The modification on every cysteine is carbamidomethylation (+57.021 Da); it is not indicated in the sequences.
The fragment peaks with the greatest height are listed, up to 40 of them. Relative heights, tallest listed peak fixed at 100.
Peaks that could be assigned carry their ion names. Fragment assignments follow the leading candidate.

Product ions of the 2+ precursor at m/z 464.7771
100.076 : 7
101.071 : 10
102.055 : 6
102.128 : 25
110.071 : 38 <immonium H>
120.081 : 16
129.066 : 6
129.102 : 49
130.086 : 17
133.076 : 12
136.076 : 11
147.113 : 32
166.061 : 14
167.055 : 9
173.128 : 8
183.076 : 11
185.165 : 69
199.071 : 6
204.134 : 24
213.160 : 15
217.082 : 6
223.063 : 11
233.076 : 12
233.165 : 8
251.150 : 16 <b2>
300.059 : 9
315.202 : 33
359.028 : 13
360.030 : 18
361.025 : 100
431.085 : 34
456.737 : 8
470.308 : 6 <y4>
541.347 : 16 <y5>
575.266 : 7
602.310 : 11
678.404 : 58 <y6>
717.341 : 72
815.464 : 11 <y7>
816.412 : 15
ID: IHHAVVPR [98%]
Modifications: none; Molecular formula: C42H69N15O9; Monoisotopic mass: 927.5403 Da; Explained intensity: 17%; Bonds covered: 4 of 7

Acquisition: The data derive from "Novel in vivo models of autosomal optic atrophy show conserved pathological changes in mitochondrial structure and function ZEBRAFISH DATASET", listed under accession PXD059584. Sample from Danio rerio. Sample details: material: larval heads. The proteins had been digested by trypsin. Run on Q Exactive. Where isotope peaks gave a fragment's charge, it was converted to its singly charged m/z.